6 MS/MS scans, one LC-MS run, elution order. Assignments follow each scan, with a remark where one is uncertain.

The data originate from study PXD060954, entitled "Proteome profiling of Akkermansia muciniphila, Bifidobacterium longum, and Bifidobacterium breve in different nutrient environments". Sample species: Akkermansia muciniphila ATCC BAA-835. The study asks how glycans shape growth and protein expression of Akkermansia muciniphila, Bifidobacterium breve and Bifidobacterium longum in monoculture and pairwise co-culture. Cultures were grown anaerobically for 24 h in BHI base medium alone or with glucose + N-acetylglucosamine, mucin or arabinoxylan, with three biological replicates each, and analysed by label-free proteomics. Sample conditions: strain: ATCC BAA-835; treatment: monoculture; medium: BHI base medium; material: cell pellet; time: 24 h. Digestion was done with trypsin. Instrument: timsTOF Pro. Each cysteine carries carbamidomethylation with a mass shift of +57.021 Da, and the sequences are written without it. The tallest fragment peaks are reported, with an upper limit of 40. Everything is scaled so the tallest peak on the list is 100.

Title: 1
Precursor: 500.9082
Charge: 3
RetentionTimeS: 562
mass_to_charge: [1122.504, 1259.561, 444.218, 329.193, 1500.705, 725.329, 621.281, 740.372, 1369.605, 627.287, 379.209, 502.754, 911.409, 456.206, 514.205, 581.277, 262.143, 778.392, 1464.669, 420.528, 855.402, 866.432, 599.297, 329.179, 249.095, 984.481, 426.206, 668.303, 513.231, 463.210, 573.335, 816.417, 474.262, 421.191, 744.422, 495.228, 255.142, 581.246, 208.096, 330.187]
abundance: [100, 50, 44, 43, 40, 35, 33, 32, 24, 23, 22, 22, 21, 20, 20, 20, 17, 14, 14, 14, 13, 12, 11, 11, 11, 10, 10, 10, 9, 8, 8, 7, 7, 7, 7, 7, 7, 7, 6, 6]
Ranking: no confident match

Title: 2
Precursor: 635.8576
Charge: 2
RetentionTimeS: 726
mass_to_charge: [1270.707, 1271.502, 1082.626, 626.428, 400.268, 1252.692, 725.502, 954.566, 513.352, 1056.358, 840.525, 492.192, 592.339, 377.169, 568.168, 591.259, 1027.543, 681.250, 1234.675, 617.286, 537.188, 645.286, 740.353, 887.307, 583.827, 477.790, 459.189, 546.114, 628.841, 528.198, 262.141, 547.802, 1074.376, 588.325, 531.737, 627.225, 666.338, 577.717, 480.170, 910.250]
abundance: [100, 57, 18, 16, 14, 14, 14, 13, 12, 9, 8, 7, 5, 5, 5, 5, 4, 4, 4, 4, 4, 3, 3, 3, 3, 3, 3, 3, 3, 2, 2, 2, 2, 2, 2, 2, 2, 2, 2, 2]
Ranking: no peptide assigned

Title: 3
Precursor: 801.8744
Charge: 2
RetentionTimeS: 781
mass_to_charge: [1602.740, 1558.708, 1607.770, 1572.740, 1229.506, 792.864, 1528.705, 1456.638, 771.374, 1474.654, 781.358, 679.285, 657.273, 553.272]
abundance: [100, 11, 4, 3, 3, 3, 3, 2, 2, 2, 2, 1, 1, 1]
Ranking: unidentified

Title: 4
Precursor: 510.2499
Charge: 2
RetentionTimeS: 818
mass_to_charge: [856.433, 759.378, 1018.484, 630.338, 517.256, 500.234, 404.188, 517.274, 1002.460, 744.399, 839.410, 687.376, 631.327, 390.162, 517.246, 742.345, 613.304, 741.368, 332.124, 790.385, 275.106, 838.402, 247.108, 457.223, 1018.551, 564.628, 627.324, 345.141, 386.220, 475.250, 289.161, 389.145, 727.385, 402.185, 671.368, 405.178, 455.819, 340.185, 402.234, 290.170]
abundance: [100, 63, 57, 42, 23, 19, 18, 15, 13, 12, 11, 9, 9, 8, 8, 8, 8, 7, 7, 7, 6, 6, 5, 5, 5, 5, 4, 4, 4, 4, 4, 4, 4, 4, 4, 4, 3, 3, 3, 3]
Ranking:
- M(ox)QGALVDGGR (medium)
Peaks accounted for:
ion	m/z
y3+	289.16
y4+	404.19
b5+	517.25
y7+	687.38
y8+	744.40

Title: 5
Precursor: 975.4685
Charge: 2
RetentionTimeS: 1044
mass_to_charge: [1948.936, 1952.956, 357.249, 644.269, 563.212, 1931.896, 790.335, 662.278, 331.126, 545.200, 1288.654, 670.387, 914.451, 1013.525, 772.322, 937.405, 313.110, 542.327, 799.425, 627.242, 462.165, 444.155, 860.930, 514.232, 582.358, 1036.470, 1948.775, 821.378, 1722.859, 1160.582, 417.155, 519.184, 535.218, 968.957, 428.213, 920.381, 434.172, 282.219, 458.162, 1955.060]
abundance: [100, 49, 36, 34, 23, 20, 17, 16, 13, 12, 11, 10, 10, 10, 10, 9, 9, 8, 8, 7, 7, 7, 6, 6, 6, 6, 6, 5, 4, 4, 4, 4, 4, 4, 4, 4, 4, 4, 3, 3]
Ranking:
- NNTMTVQFVDEQGQPIK isolated at M+1 (fairly high)
Peaks accounted for:
ion	m/z
b3-NH3+	313.11
y3+	357.25
b4-NH3+	444.16
y5+	542.33
b5-NH3+	545.20
b6-NH3+	644.27
y6+	670.39
b7-NH3+	772.32
y7+	799.43
y15++	860.93
y8+	914.45
y9+	1013.53
y10+	1160.58
y11+	1288.65
prec+	1948.94

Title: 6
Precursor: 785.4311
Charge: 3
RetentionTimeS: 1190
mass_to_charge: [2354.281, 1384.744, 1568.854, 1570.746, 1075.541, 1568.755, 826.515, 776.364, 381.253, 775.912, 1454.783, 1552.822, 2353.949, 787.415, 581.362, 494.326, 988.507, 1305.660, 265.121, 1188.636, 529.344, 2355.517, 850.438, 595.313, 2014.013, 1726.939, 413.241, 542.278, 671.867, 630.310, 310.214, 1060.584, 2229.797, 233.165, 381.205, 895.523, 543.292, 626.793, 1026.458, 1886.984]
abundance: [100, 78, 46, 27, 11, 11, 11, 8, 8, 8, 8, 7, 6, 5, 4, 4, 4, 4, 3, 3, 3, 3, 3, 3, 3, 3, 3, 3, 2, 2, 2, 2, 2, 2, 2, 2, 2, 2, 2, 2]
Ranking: none found